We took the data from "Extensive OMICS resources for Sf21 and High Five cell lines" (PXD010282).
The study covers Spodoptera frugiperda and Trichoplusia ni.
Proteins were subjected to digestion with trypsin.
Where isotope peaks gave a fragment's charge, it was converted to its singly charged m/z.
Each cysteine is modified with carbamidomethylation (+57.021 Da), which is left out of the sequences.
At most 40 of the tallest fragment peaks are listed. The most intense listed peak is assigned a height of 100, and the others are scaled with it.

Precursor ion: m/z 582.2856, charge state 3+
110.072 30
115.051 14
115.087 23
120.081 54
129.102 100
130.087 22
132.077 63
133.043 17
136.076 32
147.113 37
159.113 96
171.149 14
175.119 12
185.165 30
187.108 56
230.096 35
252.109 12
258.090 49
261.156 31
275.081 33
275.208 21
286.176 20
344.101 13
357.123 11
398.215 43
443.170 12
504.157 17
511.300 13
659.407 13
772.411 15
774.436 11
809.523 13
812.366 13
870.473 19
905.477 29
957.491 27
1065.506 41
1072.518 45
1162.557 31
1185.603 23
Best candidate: NCSVVIDGQNFLHNK
Estimated confidence: high
Other contenders: none found
Chemical formula: C74H117N23O24S
Theoretical neutral mass: 1743.8363 Da
Intensity explained: 45%
Bonds covered: 9 of 14
Observed mass: 1743.835 Da
Order not fixed by the main ion series: N1-C2, S3-V5, G8-Q9, N10-F11
Assigned peaks: 129.102 -> y(1)-H2O+; 120.081 -> imm. F; 1072.518 -> y(9)+; 398.215 -> y(3)+; 147.113 -> y(1)+; 275.081 -> b(2)+; 261.156 -> y(2)+; 110.072 -> imm. H; 957.491 -> y(8)+; 1185.603 -> y(10)+; 130.087 -> y(1)-NH3+; 286.176 -> int. SVV; 133.043 -> imm. C(cam); 772.411 -> y(6)+; 511.300 -> y(4)+; 344.101 -> b(3)-H2O+; 443.170 -> b(4)-H2O+